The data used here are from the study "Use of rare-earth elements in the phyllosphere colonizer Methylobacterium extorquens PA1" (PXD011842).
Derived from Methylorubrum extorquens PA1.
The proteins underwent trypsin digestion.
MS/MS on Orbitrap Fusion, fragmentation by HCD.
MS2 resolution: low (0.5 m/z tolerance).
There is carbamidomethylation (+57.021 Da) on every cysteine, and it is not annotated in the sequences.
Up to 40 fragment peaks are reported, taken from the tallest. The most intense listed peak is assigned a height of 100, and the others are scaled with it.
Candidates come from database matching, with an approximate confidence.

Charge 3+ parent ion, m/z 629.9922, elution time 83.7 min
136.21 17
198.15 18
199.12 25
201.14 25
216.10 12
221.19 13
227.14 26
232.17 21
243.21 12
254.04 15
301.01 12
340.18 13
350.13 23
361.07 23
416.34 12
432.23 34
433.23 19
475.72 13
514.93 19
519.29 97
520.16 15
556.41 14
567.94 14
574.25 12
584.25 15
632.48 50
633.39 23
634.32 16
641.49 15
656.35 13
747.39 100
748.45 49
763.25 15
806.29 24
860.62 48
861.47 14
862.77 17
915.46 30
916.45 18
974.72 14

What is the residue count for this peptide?
A total of 20 residues.

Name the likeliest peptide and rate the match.
ASGLGGMVGGQLLDLSAEGR
ID confidence: 0.99

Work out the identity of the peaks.
  747.39 y(7)+
  519.29 y(5)+
  632.48 y(6)+
  748.45 y(7)+ M+1
  860.62 y(8)+
  432.23 y(4)+
  915.46 b(11)+
  633.39 y(6)+ M+1
  361.07 y(3)+
  232.17 y(2)+
  514.93 b(12)++
  198.15 b(3)-H2O+
  916.45 b(11)+ M+1
  520.16 y(5)+ M+1
  861.47 y(8)+ M+1
  574.25 b(7)+
  216.10 b(3)+

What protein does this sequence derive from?
Probable farnesyl diphosphate synthase (ispA, A0A2N9ARG6), residues 169 to 188; the same sequence is also encoded elsewhere (other genes: 1).

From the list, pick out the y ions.
y2, y3, y4, y5, y6, y7 and y8.

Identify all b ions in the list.
b3, b7, b11 and b12.

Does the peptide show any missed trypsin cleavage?
Missed sites: 0.